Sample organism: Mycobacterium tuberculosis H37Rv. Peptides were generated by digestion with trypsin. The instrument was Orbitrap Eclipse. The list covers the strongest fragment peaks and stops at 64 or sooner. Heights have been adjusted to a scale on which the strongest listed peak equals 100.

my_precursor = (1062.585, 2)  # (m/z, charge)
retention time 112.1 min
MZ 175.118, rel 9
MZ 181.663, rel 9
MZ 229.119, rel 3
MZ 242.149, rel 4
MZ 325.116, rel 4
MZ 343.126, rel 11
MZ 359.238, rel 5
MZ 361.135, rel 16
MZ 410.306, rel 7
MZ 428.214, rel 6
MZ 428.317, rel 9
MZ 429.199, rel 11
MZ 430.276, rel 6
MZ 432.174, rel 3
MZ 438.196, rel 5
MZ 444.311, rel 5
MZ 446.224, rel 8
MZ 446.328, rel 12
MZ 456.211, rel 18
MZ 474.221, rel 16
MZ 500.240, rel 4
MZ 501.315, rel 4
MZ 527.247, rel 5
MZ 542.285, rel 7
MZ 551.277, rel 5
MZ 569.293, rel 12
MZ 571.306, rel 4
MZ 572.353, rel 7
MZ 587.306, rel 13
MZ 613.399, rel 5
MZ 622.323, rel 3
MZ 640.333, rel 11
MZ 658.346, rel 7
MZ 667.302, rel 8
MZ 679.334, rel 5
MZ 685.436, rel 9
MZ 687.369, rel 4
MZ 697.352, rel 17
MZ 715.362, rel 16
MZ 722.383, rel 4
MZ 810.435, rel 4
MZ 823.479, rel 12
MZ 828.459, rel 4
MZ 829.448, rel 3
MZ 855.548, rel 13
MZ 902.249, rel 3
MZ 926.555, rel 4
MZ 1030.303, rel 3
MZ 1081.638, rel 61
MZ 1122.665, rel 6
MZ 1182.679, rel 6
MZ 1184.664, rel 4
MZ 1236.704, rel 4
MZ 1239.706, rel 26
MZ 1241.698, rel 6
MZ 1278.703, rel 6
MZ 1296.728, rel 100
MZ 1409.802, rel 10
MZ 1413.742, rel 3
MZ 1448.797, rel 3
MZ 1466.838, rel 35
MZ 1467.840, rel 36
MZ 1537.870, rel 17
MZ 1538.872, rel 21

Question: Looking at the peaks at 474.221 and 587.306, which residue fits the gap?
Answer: Gap of 113.085 observed, consistent with residue mass 113.084 for leucine or isoleucine (L/I).

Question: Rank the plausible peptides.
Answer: SGTDLLAGIGGTPEGIIAAAAIR
Confidence: 99%

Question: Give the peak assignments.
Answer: 175.118 y1 +R; 359.238 y3 +AI; 430.276 y4 +A; 501.315 y5 +A; 572.353 y6 +A; 685.436 y7 +I; 855.548 y9 +GI; 1081.638 y11 +PE; 1182.679 y12 +T; 1239.706 y13 +G; 1296.728 y14 +G; 1409.802 y15 +I; 1466.838 y16 +G; 1537.870 y17 +A; 361.135 b4; 474.221 b5 +L; 587.306 b6 +L; 658.346 b7 +A; 715.362 b8 +G; 828.459 b9 +I; 1278.703 y14-H2O; 343.126 b4-H2O; 456.211 b5-H2O; 569.293 b6-H2O; 640.333 b7-H2O; 697.352 b8-H2O; 810.435 b9-H2O; 446.224 a5; 687.369 a8; 229.119 int DL; 242.149 int LAG; 1467.840 y16 isotope; 1538.872 y17 isotope

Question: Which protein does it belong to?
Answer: Fructose-1,6-bisphosphatase class 2 (glpX, P9WN21), residues 229 to 251.

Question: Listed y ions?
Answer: y1, y3, y4, y5, y6, y7, y9, y11, y12, y13, y14, y15, y16 and y17.

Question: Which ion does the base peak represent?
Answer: m/z 1296.728 is y14: the last 14 residues (GGTPEGIIAAAAIR), charge 1+.

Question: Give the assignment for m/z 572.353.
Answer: m/z 572.353: y6, the last 6 residues (AAAAIR), charge 1+.